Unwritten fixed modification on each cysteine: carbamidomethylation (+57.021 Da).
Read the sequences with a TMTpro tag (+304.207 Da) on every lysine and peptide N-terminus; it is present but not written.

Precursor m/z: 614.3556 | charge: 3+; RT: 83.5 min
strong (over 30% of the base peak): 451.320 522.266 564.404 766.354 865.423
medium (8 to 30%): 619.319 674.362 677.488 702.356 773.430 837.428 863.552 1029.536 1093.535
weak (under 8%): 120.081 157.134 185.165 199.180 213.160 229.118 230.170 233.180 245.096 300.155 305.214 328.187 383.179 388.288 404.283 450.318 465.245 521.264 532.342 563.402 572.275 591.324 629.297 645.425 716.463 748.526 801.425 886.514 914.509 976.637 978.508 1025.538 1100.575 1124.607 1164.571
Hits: {"CGPM(+15.99)VLDALIK": "high, 99%"}
PTMs: oxidation on M4
Monoisotopic mass: 1840.0448 Da
Precursor mass error: +0.1 ppm
Intensity explained: 90%
Observed mass: 1840.045 Da
Order not fixed by the main ion series: none
Peaks accounted for: 766.35 = b4 | 451.32 = y1 | 564.40 = y2 | 865.42 = b5 | 522.27 = b2 | 619.32 = b3 | 837.43 = a5 | 1029.54 = b7-CH4SO | 702.36 = b4-CH4SO | 677.49 = y3 | 863.55 = y5 | 1093.54 = b7 | 465.25 = b1 | 748.53 = y4 | 1164.57 = b8 | 978.51 = b6 | 328.19 = int VLD | 801.43 = b5-CH4SO | 1100.58 = b8-CH4SO | 300.16 = int LDA | 305.21 = whole tag | 229.12 = int LD | 976.64 = y6 | 914.51 = b6-CH4SO | 591.32 = a3 | 185.17 = int VL-CO | 245.10 = int PM(+15.99) | 213.16 = int VL | 572.28 = int PM(+15.99)VLD

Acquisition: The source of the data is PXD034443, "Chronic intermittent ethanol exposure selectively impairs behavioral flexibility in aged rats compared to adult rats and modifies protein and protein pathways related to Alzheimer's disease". Organism of origin: Rattus norvegicus. Experimental condition: material: hippocampus; time: aged (70 weeks old at start); tmt mix: ethanol gavage and water gavage rats; fraction: 10. Protease for the digest: trypsin. Instrument used: Q Exactive HF.